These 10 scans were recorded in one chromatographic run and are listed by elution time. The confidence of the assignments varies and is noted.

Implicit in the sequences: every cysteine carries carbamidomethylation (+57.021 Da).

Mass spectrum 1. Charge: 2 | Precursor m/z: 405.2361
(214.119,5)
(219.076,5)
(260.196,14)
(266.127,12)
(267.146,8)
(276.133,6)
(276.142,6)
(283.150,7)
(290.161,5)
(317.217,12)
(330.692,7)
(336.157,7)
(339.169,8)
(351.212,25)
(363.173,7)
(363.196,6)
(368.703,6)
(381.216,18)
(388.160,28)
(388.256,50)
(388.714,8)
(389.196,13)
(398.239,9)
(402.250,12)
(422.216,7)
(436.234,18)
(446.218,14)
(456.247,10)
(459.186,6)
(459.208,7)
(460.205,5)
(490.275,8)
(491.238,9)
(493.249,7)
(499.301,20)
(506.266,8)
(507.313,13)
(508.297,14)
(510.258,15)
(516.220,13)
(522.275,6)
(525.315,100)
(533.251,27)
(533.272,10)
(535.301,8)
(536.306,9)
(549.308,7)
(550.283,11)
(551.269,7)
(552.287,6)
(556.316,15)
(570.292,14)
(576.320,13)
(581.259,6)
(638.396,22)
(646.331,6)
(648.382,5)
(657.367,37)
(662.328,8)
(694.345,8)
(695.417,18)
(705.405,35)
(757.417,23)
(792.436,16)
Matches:
* NGIHAGLK	firm, 99%
Chemical formula: C35H60N12O10
Explained intensity: 31%
Fragment matches: 260.196 (y2) | 317.217 (y3) | 388.256 (y4) | 525.315 (y5) | 638.396 (y6) | 695.417 (y7) | 422.216 (b4) | 493.249 (b5) | 267.146 (b3-H2O) | 533.251 (b6-NH3) | 646.331 (b7-NH3)

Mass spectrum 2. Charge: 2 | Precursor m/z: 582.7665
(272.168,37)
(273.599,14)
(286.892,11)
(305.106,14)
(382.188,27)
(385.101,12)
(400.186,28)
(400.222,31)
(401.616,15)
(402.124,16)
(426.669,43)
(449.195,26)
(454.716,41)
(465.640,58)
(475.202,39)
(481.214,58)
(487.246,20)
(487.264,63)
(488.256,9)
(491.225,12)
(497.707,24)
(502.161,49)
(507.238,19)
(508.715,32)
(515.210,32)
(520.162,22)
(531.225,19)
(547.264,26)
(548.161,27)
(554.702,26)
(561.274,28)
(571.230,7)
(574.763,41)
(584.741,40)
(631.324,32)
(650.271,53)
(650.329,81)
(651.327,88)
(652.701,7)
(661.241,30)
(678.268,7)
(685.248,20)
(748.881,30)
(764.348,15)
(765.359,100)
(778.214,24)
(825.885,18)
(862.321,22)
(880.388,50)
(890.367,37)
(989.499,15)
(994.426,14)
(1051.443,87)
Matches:
* IGNDDYSQPR	firm, 99%
Chemical formula: C48H73N15O19
Explained intensity: 34%
Fragment matches: 272.168 (y2) | 487.264 (y4) | 650.329 (y5) | 765.359 (y6) | 880.388 (y7) | 994.426 (y8) | 497.707 (y8(2+)) | 1051.443 (y9) | 400.186 (b4) | 515.210 (b5) | 678.268 (b6) | 661.241 (b6-NH3) | 402.124 (int. GNDD)

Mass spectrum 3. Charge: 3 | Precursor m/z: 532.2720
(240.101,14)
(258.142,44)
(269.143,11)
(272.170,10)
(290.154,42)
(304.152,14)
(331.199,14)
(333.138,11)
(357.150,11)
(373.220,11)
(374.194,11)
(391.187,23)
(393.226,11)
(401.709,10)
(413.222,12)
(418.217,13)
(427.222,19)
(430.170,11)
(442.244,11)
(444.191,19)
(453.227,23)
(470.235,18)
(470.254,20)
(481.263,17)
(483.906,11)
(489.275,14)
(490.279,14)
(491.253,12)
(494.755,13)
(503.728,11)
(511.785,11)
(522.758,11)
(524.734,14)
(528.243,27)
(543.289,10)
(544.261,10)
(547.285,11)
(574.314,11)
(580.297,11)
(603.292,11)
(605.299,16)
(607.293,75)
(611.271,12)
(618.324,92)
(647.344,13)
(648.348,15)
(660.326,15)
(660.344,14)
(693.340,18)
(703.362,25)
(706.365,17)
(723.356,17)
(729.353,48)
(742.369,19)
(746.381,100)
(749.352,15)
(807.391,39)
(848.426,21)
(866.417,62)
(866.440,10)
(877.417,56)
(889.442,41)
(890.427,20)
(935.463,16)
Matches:
* ERPSHVFLTHDEK	firm, 98%
Chemical formula: C70H107N21O22
Explained intensity: 26%
Fragment matches: 391.187 (y3) | 528.243 (y4) | 742.369 (y6) | 889.442 (y7) | 494.755 (y8(2+)) | 470.235 (b4) | 607.293 (b5) | 304.152 (b5(2+)) | 706.365 (b6) | 427.222 (b7(2+)) | 660.326 (b11(2+)) | 258.142 (y2-H2O) | 611.271 (y5-H2O) | 418.217 (b7-H2O(2+)) | 442.244 (a4)
Apparently also in the isolation window: STMQELNSR (2+, m/z 533.25): 489.275 (y4) | 618.324 (y5) | 746.381 (y6) | 877.417 (y7)

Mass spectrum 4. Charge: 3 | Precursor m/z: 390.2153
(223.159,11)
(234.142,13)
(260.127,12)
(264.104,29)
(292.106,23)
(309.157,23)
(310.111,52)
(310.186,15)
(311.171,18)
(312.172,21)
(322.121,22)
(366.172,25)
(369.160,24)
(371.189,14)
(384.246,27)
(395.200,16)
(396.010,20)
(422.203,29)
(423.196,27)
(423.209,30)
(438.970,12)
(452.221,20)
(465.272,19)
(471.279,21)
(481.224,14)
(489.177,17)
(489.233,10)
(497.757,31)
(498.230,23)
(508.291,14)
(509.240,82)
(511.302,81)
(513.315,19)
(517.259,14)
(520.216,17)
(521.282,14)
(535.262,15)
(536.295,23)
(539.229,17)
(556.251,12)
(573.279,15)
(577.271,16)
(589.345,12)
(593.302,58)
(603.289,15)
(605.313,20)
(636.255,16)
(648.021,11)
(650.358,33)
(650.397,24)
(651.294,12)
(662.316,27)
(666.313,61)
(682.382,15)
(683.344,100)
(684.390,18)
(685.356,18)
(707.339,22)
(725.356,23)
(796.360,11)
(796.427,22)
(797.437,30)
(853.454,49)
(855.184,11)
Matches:
* LTTGIGDHLNK	good, 90%
Chemical formula: C50H85N15O17
Explained intensity: 20%
Fragment matches: 511.302 (y4) | 683.344 (y6) | 796.427 (y7) | 853.454 (y8) | 666.313 (y6-NH3)

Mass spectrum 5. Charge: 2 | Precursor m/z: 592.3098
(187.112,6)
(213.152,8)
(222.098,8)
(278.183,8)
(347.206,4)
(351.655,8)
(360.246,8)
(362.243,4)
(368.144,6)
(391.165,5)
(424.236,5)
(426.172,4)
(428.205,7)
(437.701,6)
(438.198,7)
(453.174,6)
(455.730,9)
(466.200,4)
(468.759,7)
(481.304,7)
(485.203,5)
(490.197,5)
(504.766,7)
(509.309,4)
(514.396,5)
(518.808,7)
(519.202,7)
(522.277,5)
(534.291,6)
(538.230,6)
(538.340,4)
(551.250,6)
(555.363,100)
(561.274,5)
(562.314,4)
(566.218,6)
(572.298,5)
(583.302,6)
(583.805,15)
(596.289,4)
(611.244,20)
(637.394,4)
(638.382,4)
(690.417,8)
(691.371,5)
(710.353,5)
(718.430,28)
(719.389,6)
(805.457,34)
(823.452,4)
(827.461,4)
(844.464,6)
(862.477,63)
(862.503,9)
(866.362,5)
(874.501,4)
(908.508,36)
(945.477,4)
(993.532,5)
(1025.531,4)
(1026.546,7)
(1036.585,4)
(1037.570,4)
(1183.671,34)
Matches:
* TGYGSYPVLAR	firm, 99%
Chemical formula: C54H82N14O16
Explained intensity: 48%
Fragment matches: 555.363 (y5) | 278.183 (y5(2+)) | 718.430 (y6) | 805.457 (y7) | 862.477 (y8) | 1025.531 (y9) | 466.200 (b5) | 538.340 (y5-NH3) | 844.464 (y8-H2O) | 504.766 (y9-NH3(2+)) | 611.244 (b6-H2O) | 438.198 (a5) | 583.302 (precursor-H2O(2+)) | 583.805 (precursor-NH3(2+))
Apparently also in the isolation window: FKAEAYILTK (2+, m/z 592.34): 347.206 (b3) | 637.394 (y5) | 710.353 (b6) | 908.508 (y8) | 1037.570 (b9)

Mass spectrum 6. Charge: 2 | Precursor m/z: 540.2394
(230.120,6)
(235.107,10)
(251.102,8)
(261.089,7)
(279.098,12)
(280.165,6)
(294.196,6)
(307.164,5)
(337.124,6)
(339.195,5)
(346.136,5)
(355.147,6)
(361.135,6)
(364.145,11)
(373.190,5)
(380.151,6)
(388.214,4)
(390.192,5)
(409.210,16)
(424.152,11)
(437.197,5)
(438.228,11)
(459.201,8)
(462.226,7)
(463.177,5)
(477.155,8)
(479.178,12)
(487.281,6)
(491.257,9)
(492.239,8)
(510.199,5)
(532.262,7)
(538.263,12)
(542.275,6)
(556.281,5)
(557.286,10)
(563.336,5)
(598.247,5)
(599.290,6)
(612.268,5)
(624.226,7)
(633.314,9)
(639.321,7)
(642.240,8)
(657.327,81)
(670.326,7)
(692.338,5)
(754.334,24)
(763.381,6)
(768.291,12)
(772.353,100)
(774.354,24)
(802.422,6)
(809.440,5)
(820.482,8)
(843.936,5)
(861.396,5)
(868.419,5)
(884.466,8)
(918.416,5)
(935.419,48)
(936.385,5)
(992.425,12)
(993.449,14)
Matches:
* SGYDTFDFK	firm, 99%
Chemical formula: C50H66N10O17
Explained intensity: 44%
Fragment matches: 409.210 (y3) | 556.281 (y4) | 657.327 (y5) | 772.353 (y6) | 935.419 (y7) | 538.263 (y4-H2O) | 639.321 (y5-H2O) | 768.291 (b7-H2O) | 251.102 (int. YD-CO) | 279.098 (int. YD) | 479.178 (int. DTFD)

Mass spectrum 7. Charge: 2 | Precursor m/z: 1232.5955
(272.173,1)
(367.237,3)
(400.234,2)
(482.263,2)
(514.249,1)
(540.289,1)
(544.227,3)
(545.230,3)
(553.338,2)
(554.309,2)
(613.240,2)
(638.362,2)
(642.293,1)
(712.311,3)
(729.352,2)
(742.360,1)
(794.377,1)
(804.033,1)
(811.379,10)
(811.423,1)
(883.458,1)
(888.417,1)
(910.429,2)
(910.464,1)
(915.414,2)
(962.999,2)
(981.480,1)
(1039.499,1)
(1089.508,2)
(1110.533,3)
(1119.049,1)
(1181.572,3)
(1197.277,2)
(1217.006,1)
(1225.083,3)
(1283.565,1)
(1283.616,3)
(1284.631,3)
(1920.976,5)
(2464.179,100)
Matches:
* VEEADPAVVEAAPVEASAEEAGAPR	good, 90%
Chemical formula: C104H166N28O41
Explained intensity: 77%
Fragment matches: 272.173 (y2) | 400.234 (y4) | 729.352 (y7) | 1283.616 (y13) | 1920.976 (y20) | 544.227 (b5) | 712.311 (b7) | 811.379 (b8) | 910.464 (b9) | 1039.499 (b10) | 1110.533 (b11) | 1181.572 (b12) | 2464.179 (precursor) | 367.237 (int. PAVV)

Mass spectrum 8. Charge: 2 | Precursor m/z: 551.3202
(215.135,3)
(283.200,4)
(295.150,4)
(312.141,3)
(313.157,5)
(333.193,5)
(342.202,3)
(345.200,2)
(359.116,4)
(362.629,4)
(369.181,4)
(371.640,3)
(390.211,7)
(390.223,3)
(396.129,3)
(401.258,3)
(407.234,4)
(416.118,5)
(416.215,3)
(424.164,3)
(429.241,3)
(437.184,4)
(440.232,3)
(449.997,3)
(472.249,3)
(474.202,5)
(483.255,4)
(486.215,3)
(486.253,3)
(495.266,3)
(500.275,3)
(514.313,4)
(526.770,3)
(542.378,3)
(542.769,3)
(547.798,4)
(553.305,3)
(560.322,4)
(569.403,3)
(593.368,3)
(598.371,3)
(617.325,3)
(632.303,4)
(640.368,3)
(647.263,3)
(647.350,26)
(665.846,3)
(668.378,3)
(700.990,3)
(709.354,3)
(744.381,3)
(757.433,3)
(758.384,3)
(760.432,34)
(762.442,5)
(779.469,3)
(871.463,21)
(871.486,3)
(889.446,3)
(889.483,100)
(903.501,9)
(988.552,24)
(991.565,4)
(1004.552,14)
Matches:
* IVELSGLGWK	firm, 99%
Chemical formula: C52H84N12O14
Explained intensity: 53%
Fragment matches: 333.193 (y2) | 390.211 (y3) | 560.322 (y5) | 647.350 (y6) | 760.432 (y7) | 889.483 (y8) | 988.552 (y9) | 342.202 (b3) | 871.463 (y8-H2O)

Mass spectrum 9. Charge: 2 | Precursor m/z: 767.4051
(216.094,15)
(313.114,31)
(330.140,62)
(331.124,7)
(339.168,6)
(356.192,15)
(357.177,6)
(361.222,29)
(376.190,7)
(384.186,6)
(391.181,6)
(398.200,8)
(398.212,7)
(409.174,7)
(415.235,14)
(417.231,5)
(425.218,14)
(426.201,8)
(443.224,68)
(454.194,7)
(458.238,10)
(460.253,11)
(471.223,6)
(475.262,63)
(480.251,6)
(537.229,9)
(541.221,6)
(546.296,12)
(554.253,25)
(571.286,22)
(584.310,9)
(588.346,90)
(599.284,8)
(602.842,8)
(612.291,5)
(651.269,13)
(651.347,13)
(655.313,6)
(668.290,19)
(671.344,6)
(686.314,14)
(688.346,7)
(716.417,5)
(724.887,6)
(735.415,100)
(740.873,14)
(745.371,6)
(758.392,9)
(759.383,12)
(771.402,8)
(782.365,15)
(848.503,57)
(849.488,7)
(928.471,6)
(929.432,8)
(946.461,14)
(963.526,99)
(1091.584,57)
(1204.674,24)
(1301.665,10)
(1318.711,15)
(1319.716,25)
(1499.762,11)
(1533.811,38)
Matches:
* SQNLQDLFLNSVR	firm, 99%
Chemical formula: C66H108N20O22
Explained intensity: 80%
Fragment matches: 361.222 (y3) | 475.262 (y4) | 588.346 (y5) | 735.415 (y6) | 848.503 (y7) | 963.526 (y8) | 1091.584 (y9) | 546.296 (y9(2+)) | 1204.674 (y10) | 602.842 (y10(2+)) | 1318.711 (y11) | 216.094 (b2) | 330.140 (b3) | 443.224 (b4) | 571.286 (b5) | 686.314 (b6) | 946.461 (b8) | 458.238 (y4-NH3) | 651.347 (y11-NH3(2+)) | 313.114 (b3-NH3) | 425.218 (b4-H2O) | 426.201 (b4-NH3) | 554.253 (b5-NH3) | 668.290 (b6-H2O) | 782.365 (b7-NH3) | 929.432 (b8-NH3) | 758.392 (precursor-H2O(2+)) | 1533.811 (precursor) | 356.192 (int. QNL) | 357.177 (int. LQD) | 376.190 (int. DLF) | 471.223 (int. NLQD) | 1319.716 (y11 isotope)

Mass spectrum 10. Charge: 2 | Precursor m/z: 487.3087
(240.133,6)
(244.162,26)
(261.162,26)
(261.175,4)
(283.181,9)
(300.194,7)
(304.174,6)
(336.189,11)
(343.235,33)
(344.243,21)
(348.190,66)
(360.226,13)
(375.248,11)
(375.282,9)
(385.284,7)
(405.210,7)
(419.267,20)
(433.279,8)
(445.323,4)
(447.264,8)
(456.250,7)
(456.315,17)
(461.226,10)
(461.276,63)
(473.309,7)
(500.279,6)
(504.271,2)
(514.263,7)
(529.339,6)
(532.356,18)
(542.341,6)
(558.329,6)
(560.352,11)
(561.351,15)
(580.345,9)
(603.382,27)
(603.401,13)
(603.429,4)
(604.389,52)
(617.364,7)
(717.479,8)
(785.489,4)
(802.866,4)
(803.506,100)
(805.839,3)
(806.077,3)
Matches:
* GISLFIVPK	tentative, 50%
* GISLFLVPK	tentative, 50%
The I/L forms fit the peaks equally well.
Fragment matches for the leading candidate: 244.162 (y2) | 343.235 (y3) | 456.315 (y4) | 603.382 (y5) | 803.506 (y7) | 785.489 (y7-H2O) | 240.133 (b3-H2O) | 500.279 (b5-H2O) | 348.190 (int. SLF) | 360.226 (int. FIV) | 461.276 (int. ISLF) | 473.309 (int. LFIV)

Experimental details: Sample organism: Brucella abortus. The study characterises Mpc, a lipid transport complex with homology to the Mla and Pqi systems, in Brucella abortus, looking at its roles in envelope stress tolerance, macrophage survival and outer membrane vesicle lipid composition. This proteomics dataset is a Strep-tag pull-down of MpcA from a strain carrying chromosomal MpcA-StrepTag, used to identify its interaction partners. Conditions of this sample: material: cell lysate; extract: Strep-tag affinity pull-down of MpcA (MagStrep XT beads). The proteins underwent trypsin digestion. Measurements were performed with timsTOF Pro as the instrument.